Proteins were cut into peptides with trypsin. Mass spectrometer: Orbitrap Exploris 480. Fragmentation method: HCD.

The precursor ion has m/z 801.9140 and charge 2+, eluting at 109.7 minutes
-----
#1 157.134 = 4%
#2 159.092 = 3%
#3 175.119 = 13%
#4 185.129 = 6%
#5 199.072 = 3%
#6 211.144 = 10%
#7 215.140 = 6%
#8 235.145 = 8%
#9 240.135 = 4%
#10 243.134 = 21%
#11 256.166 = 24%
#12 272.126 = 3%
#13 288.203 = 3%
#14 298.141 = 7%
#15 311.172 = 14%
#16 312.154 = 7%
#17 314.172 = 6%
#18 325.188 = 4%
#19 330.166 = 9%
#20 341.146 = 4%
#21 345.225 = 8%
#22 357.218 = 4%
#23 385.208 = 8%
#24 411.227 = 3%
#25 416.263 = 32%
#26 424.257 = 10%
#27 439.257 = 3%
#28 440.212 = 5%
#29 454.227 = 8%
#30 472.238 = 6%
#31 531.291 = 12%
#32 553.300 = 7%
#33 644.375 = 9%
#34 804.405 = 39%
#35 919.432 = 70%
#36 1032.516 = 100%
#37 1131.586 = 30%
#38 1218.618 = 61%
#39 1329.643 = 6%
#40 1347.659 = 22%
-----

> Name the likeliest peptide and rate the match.
AALESVLDC[+57.0215]LDAGIR, 99%

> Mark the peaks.
157.134 → internal-AL-CO
175.119 → y1
185.129 → internal-AL
215.140 → internal-LE-CO
243.134 → internal-LE
256.166 → b3
288.203 → y2
312.154 → internal-LES-H2O
314.172 → internal-ALE
330.166 → internal-LES
345.225 → y3
385.208 → b4
416.263 → y4
454.227 → b5-H2O
472.238 → b5
531.291 → y5
553.300 → b6-H2O
644.375 → y6
804.405 → y7
919.432 → y8
1032.516 → y9
1131.586 → y10
1218.618 → y11
1329.643 → y12-H2O
1347.659 → y12

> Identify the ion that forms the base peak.
At m/z 1032.516: y9, corresponding to the last 9 residues (LDCLDAGIR), charge 1+.

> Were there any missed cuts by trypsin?
No, none.

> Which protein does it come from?
Cytosolic beta-glucosidase (A0A8R2R4L7), residues 421 to 435.

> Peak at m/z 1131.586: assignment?
The peak at m/z 1131.586 comes from y10, that is, the last 10 residues (VLDCLDAGIR), charge 1+.